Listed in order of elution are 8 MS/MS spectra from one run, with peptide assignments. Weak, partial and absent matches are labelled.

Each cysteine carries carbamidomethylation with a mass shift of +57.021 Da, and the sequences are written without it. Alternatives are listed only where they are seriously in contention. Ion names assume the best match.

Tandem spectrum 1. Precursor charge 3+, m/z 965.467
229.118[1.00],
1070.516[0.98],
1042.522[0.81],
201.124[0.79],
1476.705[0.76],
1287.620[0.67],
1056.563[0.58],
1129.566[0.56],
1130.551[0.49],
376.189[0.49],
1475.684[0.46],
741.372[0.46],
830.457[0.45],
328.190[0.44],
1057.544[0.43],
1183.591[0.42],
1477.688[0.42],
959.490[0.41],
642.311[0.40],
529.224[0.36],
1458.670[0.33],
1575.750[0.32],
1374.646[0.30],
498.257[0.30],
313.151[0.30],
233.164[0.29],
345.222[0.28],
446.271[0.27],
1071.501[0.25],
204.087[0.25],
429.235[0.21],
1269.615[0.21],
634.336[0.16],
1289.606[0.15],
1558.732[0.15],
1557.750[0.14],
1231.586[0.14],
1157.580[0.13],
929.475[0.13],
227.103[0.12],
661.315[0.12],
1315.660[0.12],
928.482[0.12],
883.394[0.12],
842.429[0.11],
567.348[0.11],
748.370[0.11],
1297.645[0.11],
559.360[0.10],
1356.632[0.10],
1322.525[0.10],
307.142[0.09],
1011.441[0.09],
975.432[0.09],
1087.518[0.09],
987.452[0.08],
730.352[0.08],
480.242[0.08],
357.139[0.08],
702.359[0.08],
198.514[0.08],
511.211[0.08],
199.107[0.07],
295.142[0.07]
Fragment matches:
* 345.222 = y3 +GIR
* 446.271 = y4 +T
* 559.360 = y5 +I
* 928.482 = y9
* 1042.522 = y10 +N
* 1129.566 = y11 +S
* 1287.620 = y13 +GT
* 1374.646 = y14 +S
* 1475.684 = y15 +T
* 229.118 = b2 +DL
* 328.190 = b3 +V
* 429.235 = b4 +T
* 1269.615 = y13-18
* 1356.632 = y14-18
* 1458.670 = y15-17
* 1557.750 = y16-17
* 498.257 = b5-18
* 661.315 = b6-18
* 201.124 = a2
* 295.142 = PSQ-18 internal
* 313.151 = PSQ internal
* 529.224 = PSQSE internal
* 642.311 = PSQSEI internal
Candidate: DLVTSYPSQSEIVTSGTSNNGN[Ammonia-loss]TITGIR (confidence 15%) or DLVTSYPSQSEIVTSGTSNN[Ammonia-loss]GNTITGIR (confidence 15%) or DLVTSYPSQSEIVTSGTSN[Ammonia-loss]NGNTITGIR (confidence 5%) or another sequence or form (confidence 65%)
Same sequence; the site is what is uncertain.

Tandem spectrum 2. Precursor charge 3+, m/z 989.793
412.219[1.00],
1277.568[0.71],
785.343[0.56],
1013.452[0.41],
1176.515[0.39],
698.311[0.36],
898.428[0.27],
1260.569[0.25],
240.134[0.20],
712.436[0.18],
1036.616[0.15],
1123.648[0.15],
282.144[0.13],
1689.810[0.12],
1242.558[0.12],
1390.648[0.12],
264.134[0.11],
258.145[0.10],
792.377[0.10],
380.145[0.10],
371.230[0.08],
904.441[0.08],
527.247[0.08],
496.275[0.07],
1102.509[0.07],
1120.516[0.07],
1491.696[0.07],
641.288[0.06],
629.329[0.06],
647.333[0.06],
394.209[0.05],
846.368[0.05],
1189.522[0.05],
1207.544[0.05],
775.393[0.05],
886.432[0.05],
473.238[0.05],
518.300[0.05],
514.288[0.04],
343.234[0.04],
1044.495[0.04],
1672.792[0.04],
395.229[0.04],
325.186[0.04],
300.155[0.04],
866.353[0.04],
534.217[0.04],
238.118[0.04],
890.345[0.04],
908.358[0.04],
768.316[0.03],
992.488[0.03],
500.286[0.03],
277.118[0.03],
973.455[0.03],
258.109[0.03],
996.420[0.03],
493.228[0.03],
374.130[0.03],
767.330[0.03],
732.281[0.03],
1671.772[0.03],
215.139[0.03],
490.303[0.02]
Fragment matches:
* 412.219 = y4
* 527.247 = y5 +D
* 641.288 = y6 +N
* 698.311 = y7 +G
* 785.343 = y8 +S
* 898.428 = y9 +I
* 1013.452 = y10 +D
* 1176.515 = y11 +Y
* 1277.568 = y12 +T
* 1390.648 = y13 +I
* 1491.696 = y14 +T
* 1689.810 = y16 +PT
* 258.145 = b3 +GTV
* 371.230 = b4 +I
* 518.300 = b5 +F
* 647.333 = b6 +E
* 775.393 = b7 +Q
* 904.441 = b8 +E
* 1120.516 = b10 +SE
* 1207.544 = b11 +S
* 394.209 = y4-18
* 767.330 = y8-18
* 768.316 = y8-17
* 996.420 = y10-17
* 1671.772 = y16-18
* 240.134 = b3-18
* 500.286 = b5-18
* 629.329 = b6-18
* 886.432 = b8-18
* 973.455 = b9-18
* 1102.509 = b10-18
* 1260.569 = b12-18
* 1672.792 = b16-18
* 343.234 = a4
* 490.303 = a5
* 215.139 = TI internal
* 258.109 = EQ internal
* 277.118 = FE internal
* 282.144 = PTT-18 internal
* 300.155 = PTT internal
* 374.130 = SGND internal
* 380.145 = TYD internal
* 493.228 = ITYD internal
* 514.288 = PTTIT internal
* 534.217 = FEQE internal
Candidate: GTVIFEQESESAPTTITYDISGNDPN[Ammonia-loss]AK (confidence 70%) or another sequence or form (confidence 30%)

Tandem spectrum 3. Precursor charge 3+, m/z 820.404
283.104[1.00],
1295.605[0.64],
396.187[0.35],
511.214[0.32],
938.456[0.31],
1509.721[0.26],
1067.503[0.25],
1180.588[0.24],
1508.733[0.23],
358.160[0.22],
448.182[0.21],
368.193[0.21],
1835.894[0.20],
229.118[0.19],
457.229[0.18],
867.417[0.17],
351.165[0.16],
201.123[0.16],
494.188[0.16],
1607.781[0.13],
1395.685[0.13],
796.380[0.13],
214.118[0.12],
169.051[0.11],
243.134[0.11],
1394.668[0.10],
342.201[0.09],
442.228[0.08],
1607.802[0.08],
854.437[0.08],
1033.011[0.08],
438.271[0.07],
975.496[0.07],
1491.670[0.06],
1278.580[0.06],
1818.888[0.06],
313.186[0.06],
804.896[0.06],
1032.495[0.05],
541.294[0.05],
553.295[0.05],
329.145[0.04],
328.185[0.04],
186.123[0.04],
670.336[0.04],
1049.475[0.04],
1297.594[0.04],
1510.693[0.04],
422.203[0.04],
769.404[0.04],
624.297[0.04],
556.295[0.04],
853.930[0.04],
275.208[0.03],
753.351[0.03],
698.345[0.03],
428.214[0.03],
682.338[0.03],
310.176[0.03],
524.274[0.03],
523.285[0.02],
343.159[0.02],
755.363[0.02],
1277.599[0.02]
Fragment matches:
* 275.208 = y2 +KK
* 438.271 = y3 +Y
* 553.295 = y4 +D
* 682.338 = y5 +E
* 796.380 = y6 +N
* 867.417 = y7 +A
* 938.456 = y8 +A
* 1067.503 = y9 +E
* 1180.588 = y10 +L
* 1295.605 = y11 +D
* 1394.668 = y12 +V
* 1508.733 = y13 +N
* 1607.781 = y14 +V
* 853.930 = y15^2 +V
* 1835.894 = y16 +E
* 1032.495 = y18^2 +DI
* 283.104 = b3 +ANN[Ammonia-loss]
* 396.187 = b4 +L
* 511.214 = b5 +D
* 624.297 = b6 +I
* 753.351 = b7 +E
* 1049.475 = y9-18
* 1277.599 = y11-18
* 1278.580 = y11-17
* 1491.670 = y13-17
* 1818.888 = y16-17
* 494.188 = b5-17
* 368.193 = a4
* 186.123 = VN-28 internal
* 201.123 = LD-28 internal
* 214.118 = VN internal
* 229.118 = LD internal
* 243.134 = IE internal
* 310.176 = EVV-18 internal
* 313.186 = VVN internal
* 328.185 = EVV internal
* 329.145 = NVD internal
* 342.201 = LDI internal
* 358.160 = DIE internal
* 428.214 = VNVD internal
* 442.228 = EVVN internal
* 457.229 = DIEV internal
Candidate: ANN[Ammonia-loss]LDIEVVNVDLEAANEDYKK (confidence 35%) or AN[Ammonia-loss]NLDIEVVNVDLEAANEDYKK (confidence 35%) or another sequence or form (confidence 30%)
Same sequence; the site is what is uncertain.

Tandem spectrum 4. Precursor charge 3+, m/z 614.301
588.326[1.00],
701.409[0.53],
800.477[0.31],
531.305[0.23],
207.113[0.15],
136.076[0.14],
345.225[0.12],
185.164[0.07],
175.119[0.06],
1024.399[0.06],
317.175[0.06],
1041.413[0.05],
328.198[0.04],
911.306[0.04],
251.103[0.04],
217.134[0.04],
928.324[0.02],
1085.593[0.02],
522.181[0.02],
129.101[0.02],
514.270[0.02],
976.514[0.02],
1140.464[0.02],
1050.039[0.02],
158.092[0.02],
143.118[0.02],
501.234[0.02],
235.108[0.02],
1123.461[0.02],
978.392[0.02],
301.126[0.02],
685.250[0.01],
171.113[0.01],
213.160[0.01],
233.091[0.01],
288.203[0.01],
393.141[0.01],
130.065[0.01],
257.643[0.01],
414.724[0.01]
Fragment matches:
* 175.119 = y1 +R
* 288.203 = y2 +L
* 345.225 = y3 +G
* 531.305 = y4 +W
* 588.326 = y5 +G
* 701.409 = y6 +L
* 800.477 = y7 +V
* 1085.593 = y10 +DGI
* 235.108 = b2 +AY
* 928.324 = b8
* 1041.413 = b9 +I
* 158.092 = y1-17
* 328.198 = y3-17
* 514.270 = y4-17
* 257.643 = y4-17^2
* 911.306 = b8-17
* 1024.399 = b9-17
* 1123.461 = b10-17
* 207.113 = a2
* 143.118 = GI-28 internal
* 171.113 = GI internal
* 185.164 = IV-28 internal
* 213.160 = IV internal
* 393.141 = N[Deamidated]YN internal
* 522.181 = N[Deamidated]YNE internal
* 136.076 = imm. Y
Candidate: AYN[Deamidated]YNEDGIVLGWGLR (confidence 50%) or AYNYN[Deamidated]EDGIVLGWGLR (confidence 45%)
Same sequence; the site is what is uncertain.
Protein's organism: Sordaria macrospora

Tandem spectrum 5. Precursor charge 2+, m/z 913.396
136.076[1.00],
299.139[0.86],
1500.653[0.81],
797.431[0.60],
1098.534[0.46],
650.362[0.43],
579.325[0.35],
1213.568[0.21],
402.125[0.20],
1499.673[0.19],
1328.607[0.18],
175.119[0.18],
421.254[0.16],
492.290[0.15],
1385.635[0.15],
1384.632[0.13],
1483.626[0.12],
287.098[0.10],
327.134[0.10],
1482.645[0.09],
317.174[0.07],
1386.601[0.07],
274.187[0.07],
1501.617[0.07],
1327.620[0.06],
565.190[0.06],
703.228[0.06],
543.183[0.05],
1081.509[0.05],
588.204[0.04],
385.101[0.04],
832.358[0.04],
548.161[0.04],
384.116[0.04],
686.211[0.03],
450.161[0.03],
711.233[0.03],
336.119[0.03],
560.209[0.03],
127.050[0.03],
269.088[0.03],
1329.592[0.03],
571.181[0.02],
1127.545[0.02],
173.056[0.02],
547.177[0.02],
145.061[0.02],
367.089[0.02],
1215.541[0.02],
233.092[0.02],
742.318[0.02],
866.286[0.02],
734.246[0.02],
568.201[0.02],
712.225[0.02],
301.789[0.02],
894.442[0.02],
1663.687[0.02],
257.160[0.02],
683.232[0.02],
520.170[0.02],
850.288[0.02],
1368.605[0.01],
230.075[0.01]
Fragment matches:
* 175.119 = y1 +R
* 274.187 = y2 +V
* 421.254 = y3 +F
* 492.290 = y4 +A
* 579.325 = y5 +S
* 650.362 = y6 +A
* 797.431 = y7 +F
* 1098.534 = y9 +WD
* 1213.568 = y10 +D
* 1327.620 = y11 +N
* 1384.632 = y12 +G
* 1499.673 = y13 +N[Deamidated]
* 327.134 = b2 +YY
* 257.160 = y2-17
* 894.442 = y8-18
* 1081.509 = y9-17
* 1482.645 = y13-17
* 711.233 = b6-17
* 299.139 = a2
* 145.061 = N[Deamidated]G-28 internal
* 173.056 = N[Deamidated]G internal
* 230.075 = ND internal
* 287.098 = N[Deamidated]GN internal
* 336.119 = YN[Deamidated]G internal
* 402.125 = N[Deamidated]GND internal
* 450.161 = YN[Deamidated]GN internal
* 136.076 = imm. Y
* 1385.635 = y12 M+1
Candidate: YYN[Deamidated]GNDWDFASAFVR (confidence 90%)
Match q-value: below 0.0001
Protein's organism: Sordaria macrospora

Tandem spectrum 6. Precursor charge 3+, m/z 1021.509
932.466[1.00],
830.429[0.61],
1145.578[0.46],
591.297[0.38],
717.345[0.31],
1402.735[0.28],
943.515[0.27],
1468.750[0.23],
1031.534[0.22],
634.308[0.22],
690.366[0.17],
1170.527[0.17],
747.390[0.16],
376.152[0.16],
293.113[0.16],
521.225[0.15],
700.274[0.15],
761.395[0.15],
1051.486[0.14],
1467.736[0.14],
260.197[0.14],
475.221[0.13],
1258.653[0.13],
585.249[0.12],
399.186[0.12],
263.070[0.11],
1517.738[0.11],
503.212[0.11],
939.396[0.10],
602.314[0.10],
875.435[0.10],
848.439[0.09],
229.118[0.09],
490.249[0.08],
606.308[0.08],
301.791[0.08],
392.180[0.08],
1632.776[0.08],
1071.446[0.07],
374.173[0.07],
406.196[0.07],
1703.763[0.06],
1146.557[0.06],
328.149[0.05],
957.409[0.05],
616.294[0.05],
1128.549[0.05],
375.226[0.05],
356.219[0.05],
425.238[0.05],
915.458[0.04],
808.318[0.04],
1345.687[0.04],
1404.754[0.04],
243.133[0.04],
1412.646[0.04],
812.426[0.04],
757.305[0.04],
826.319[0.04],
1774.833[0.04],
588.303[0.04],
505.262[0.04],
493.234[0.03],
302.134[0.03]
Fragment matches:
* 260.197 = y2 +LK
* 375.226 = y3 +D
* 490.249 = y4 +N[Deamidated]
* 591.297 = y5 +T
* 690.366 = y6 +V
* 761.395 = y7 +A
* 875.435 = y8 +N
* 932.466 = y9 +G
* 1031.534 = y10 +V
* 1145.578 = y11 +N
* 1258.653 = y12 +L
* 1345.687 = y13 +S
* 1402.735 = y14 +G
* 1517.738 = y15 +D
* 1632.776 = y16 +D
* 1774.833 = y18 +AA
* 1051.486 = y21^2 +PTE
* 229.118 = b2 +EV
* 392.180 = b3 +Y
* 521.225 = b4 +E
* 634.308 = b5 +L
* 747.390 = b6 +L
* 848.439 = b7 +T
* 1128.549 = y11-17
* 374.173 = b3-18
* 503.212 = b4-18
* 616.294 = b5-18
* 830.429 = b7-18
* 943.515 = b8-18
* 606.308 = a5
* 243.133 = EL internal
* 293.113 = YE internal
* 302.134 = TEA internal
* 328.149 = PTE internal
* 356.219 = ELL internal
* 399.186 = PTEA internal
* 406.196 = YEL internal
* 505.262 = VYEL internal
* 585.249 = PTEAAD internal
Candidate: EVYELLTIPTEAADDGSLNVGNAVTN[Deamidated]DLK (confidence 99%)
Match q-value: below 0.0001
Protein's organism: Sordaria macrospora

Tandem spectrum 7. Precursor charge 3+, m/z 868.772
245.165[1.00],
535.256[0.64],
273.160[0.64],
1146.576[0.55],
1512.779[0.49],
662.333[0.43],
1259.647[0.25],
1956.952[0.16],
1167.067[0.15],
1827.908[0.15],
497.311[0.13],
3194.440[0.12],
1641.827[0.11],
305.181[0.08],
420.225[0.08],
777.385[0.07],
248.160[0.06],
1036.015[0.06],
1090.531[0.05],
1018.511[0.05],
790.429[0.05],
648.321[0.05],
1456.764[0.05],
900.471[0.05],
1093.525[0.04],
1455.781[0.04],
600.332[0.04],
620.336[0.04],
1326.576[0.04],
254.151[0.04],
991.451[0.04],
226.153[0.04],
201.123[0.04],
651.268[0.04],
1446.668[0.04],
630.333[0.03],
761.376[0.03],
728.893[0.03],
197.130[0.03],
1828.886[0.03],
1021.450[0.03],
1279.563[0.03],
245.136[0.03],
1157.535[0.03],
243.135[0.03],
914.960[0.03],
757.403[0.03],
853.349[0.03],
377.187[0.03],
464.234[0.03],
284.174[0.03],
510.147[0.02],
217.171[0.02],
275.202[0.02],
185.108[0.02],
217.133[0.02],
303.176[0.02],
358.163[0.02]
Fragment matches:
* 248.160 = y2 +TK
* 464.234 = y4 +SE
* 662.333 = y6 +PT
* 790.429 = y7 +K
* 1018.511 = y9 +NN
* 1146.576 = y11 +GA
* 1259.647 = y12 +L
* 630.333 = y12^2
* 1455.781 = y14 +PV
* 1512.779 = y15 +G
* 1641.827 = y16 +E
* 1827.908 = y17 +W
* 1956.952 = y18 +E
* 273.160 = b2 +[Delta:H(2)C(2)]-VF
* 420.225 = b3 +F
* 535.256 = b4 +D
* 777.385 = b6 +IE
* 245.165 = a2
* 197.130 = PV internal
* 226.153 = KP internal
* 243.135 = IE internal
* 254.151 = GPV internal
* 358.163 = DIE internal
Candidate: [Delta:H(2)C(2)]-VFFDIEWEGPVLGANNKPTSETK (confidence 85%) or another sequence or form (confidence 15%)
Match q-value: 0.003
Protein's organism: Sordaria macrospora

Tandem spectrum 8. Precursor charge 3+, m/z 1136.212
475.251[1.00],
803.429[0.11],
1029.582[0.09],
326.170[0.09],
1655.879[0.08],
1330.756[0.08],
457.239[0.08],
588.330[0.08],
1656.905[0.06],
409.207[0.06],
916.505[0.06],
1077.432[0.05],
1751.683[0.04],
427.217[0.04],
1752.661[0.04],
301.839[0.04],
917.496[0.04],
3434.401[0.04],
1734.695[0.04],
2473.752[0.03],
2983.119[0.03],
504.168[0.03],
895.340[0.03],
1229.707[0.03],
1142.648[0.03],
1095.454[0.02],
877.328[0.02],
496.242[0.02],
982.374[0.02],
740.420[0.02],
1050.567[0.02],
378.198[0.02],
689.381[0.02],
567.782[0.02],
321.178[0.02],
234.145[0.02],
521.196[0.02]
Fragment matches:
* 234.145 = y2 +SK
* 321.178 = y3 +S
* 378.198 = y4 +G
* 475.251 = y5 +P
* 588.330 = y6 +I
* 689.381 = y7 +T
* 803.429 = y8 +N
* 916.505 = y9 +L
* 1029.582 = y10 +L
* 1229.707 = y12 +SL
* 1330.756 = y13 +T
* 521.196 = b5
* 895.340 = b9
* 982.374 = b10 +S
* 1095.454 = b11 +I
* 1751.683 = b16
* 457.239 = y5-18
* 504.168 = b5-17
* 877.328 = b9-18
* 1077.432 = b11-18
* 1734.695 = b16-17
* 326.170 = PEV internal
* 427.217 = PEVT internal
Candidate: N[Deamidated]GSNFTSDASISENYYPEVTSLLLNTIPGSSK (confidence 90%) or NGSN[Deamidated]FTSDASISENYYPEVTSLLLNTIPGSSK (confidence 5%)
Same sequence; the site is what is uncertain.
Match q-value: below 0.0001
Protein's organism: Sordaria macrospora

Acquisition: Sample species: Sordaria macrospora. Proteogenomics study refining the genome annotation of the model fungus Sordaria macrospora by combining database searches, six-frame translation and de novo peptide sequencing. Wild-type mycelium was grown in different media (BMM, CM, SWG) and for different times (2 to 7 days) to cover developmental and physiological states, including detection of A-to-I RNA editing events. Experimental condition: strain: R19027 (wild type); genotype: wild type; genome: PRJNA391581; material: mycelium; time: 7 days; medium: BMM liquid medium; method: trypsin digestion, pH 8. The proteins underwent trypsin digestion.